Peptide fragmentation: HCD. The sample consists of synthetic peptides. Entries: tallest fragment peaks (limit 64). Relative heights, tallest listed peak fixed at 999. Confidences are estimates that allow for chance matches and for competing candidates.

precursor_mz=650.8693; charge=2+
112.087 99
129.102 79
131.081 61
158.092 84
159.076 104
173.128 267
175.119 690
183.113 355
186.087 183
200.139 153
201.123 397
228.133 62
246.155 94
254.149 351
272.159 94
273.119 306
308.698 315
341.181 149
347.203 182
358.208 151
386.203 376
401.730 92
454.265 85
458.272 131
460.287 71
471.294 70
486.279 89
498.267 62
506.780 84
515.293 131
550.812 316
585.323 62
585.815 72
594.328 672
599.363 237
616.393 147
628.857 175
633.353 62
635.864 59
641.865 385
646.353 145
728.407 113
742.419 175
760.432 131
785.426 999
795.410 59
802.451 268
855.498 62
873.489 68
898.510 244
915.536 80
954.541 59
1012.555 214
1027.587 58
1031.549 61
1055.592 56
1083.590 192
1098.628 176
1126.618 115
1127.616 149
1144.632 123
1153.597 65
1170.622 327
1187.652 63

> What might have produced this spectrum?
ISANIGELRTAR (very high, 99%)

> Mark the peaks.
y(7)-17 = 785.43, y(1) = 175.12, y(11)^2 = 594.33, b(2) = 201.12, precursor-18^2 = 641.87, b(4) = 386.20, b(2)-18 = 183.11, b(3)-18 = 254.15, y(11)-17 = 1170.62, y(10)^2 = 550.81, SAN internal = 273.12, y(7) = 802.45, a(2) = 173.13, y(8)-17 = 898.51, y(5)-17 = 599.36, y(9)-17 = 1012.56, y(10)-17 = 1083.59, AN internal = 186.09, y(3) = 347.20, a(11) = 1098.63, NI-28 internal = 200.14, a(4) = 358.21, b(11) 13C = 1127.62, y(5) = 616.39, y(9)^2 = 515.29, y(8)^2 = 458.27, b(11) = 1126.62, y(6)-17 = 728.41, SA internal = 159.08, Imm-R-17 = 112.09, b(3) = 272.16, y(2) = 246.16, y(7)^2 = 401.73, y(4)-17 = 486.28, y(1)-17 = 158.09, y(9)-17^2 = 506.78, y(8) = 915.54, y(11)-17^2 = 585.82, y(11) = 1187.65, y(11)-18^2 = 585.32, NI internal = 228.13, SA-28 internal = 131.08, b(9) = 954.54, a(10) = 1027.59, b(10) = 1055.59

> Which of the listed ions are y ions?
y1, y2, y3, y5, y7, y8, y9, y10 and y11.

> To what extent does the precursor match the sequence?
With a calculated m/z of 650.8702, the error comes to -1.4 ppm.

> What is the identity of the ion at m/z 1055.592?
m/z 1055.592 is assigned as b(10), that is, the first 10 residues (ISANIGELRT), charge 1+.